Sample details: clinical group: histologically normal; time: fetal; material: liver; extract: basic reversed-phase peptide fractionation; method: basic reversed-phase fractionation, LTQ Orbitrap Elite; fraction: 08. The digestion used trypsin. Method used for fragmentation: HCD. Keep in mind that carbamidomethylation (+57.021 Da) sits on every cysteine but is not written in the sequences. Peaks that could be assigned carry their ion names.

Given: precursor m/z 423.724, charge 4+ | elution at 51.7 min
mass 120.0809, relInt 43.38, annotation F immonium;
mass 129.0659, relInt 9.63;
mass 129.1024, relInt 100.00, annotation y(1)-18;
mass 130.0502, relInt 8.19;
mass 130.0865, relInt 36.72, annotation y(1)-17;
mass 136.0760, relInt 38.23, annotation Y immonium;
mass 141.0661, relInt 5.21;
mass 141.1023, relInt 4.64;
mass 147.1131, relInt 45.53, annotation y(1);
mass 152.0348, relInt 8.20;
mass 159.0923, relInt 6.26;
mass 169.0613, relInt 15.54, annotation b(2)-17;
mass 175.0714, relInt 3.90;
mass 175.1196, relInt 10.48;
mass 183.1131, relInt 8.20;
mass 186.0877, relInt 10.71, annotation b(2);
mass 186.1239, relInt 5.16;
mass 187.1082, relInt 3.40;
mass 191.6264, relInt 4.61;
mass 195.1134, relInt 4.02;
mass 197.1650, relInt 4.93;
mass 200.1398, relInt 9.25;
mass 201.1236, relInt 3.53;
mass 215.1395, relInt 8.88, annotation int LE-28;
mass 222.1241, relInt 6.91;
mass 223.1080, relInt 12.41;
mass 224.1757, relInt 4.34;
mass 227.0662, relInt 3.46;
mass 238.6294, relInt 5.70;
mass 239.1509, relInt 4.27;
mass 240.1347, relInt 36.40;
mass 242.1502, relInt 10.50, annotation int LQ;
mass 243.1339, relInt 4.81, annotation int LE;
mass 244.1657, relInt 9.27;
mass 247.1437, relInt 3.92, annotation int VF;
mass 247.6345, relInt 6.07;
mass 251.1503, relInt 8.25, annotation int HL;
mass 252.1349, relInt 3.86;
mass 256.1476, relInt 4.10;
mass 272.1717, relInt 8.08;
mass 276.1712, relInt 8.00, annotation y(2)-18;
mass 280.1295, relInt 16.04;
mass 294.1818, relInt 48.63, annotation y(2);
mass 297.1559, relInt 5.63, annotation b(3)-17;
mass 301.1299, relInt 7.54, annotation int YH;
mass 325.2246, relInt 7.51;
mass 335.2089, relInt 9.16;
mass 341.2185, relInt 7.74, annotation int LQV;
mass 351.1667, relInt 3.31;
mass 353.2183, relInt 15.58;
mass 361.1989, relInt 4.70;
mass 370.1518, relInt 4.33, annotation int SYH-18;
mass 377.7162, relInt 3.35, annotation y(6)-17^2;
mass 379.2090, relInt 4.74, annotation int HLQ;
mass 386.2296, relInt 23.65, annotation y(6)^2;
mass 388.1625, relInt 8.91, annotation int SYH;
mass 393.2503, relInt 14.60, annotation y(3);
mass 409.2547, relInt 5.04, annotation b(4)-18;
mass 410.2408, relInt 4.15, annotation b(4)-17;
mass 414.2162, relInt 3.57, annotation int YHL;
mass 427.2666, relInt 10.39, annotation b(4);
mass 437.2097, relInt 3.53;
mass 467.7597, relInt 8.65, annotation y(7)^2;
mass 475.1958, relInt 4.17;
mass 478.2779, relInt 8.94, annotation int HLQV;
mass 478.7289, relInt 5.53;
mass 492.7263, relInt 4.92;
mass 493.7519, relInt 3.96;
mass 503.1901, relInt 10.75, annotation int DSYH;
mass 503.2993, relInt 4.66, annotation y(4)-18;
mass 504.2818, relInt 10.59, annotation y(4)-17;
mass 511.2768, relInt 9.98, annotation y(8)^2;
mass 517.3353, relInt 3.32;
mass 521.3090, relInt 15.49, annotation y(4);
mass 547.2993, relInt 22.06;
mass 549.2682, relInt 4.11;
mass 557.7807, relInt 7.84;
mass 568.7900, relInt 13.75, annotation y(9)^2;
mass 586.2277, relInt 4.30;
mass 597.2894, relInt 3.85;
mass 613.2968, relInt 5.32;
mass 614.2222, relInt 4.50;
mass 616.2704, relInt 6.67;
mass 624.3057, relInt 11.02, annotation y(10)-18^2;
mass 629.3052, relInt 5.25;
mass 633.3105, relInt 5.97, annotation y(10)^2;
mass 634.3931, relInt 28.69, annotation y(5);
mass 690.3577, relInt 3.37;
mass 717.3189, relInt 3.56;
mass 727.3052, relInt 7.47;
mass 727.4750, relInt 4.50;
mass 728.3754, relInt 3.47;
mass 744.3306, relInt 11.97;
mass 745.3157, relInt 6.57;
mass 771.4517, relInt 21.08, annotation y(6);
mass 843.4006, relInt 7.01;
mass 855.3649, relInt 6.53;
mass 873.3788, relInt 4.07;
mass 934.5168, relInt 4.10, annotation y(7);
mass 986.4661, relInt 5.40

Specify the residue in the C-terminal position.
K, that is, lysine.

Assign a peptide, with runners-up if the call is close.
GQKLEDSYHLQVFK
P(correct): 0.99

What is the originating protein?
Spectrin alpha chain, erythrocytic 1 (SPTA1, P02549), residues 46 to 59.

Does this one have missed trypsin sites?
1 missed, following K3.

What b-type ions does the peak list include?
b2 and b4.